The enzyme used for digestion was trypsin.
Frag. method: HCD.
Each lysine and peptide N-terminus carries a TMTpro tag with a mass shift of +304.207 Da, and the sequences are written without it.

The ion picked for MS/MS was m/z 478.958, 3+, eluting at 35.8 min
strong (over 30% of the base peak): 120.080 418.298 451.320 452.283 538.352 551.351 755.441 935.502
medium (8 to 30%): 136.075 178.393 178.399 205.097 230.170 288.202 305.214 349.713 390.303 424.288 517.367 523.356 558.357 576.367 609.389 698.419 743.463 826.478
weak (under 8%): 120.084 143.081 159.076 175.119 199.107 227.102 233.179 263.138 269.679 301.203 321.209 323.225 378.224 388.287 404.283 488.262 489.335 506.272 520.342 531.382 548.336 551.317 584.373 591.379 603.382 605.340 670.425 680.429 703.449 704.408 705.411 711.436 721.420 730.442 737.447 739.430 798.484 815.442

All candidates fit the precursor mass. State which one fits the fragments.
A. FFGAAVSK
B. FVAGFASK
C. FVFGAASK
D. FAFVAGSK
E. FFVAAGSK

C
Tally of matched b and y ions: 4 for A, 7 for B, 11 for C, 4 for D and 6 for E.

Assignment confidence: 0.99
Peak assignments:
y1: 451.320
y2: 538.352
y2++: 269.679
y3: 609.389
y4: 680.429
y5: 737.447
b1: 452.283
b2: 551.351
b3: 698.419
b4: 755.441
b5: 826.478
y2-H2O: 520.342
y3-H2O: 591.379
a1: 424.288
a2: 523.356
a3: 670.425
a5: 798.484
internal AA: 143.081
internal AS: 159.076
internal FG: 205.097
imm F: 120.080
tag ion: 305.214